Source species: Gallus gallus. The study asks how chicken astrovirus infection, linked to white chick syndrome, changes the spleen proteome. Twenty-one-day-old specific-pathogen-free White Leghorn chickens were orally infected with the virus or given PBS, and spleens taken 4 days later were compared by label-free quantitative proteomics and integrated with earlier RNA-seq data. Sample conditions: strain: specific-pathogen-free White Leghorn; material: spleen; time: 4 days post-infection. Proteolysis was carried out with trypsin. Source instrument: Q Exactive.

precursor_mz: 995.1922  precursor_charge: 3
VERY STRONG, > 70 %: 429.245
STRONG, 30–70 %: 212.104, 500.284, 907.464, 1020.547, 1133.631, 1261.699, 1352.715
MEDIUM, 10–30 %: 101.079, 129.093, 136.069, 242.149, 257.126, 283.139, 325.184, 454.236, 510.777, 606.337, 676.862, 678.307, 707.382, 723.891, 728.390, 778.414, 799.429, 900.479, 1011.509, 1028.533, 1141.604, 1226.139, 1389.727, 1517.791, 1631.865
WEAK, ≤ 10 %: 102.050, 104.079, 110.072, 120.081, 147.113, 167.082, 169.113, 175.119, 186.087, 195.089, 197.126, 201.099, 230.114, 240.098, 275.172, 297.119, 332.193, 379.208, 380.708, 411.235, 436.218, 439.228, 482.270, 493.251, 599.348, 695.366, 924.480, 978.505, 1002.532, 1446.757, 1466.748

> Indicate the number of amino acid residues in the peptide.
It contains 29 residues.

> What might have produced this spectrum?
  HGLANLTAELLQQGANPNIQTAEVAPGQK (high)

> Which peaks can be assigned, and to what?
y4 = 429.245; b9 = 907.464; b10 = 1020.547; y13 = 1352.715; b11 = 1133.631; y5 = 500.284; b12 = 1261.699; int NP = 212.104; y10 = 1028.533; y13^2 = 676.862; b16 = 1631.865; b14^2 = 723.891; y9 = 900.479; b9^2 = 454.236; int PNI = 325.184; b8 = 778.414; y11 = 1141.604; b6 = 606.337; y8 = 799.429; b10^2 = 510.777; b7 = 707.382; b13 = 1389.727; int QQ = 257.126; int ANP = 283.139; int LQ = 242.149; y7 = 728.390; b15 = 1517.791; y10-17 = 1011.509; y1 = 147.113; y6 = 599.348; b14 = 1446.757; b19^2 = 978.505; y14 = 1466.748; b13^2 = 695.366; b5 = 493.251; b10-18 = 1002.532; imm. H = 110.072; b8-18^2 = 380.708; y3 = 332.193; y4-18 = 411.235; y2 = 275.172; b4 = 379.208; int AN = 186.087; int QT = 230.114; b2 = 195.089; int NPNI = 439.228

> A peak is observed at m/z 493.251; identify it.
At m/z 493.251 the ion is b5, which denotes the first 5 residues (HGLAN), charge 1+.

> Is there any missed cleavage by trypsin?
None were missed.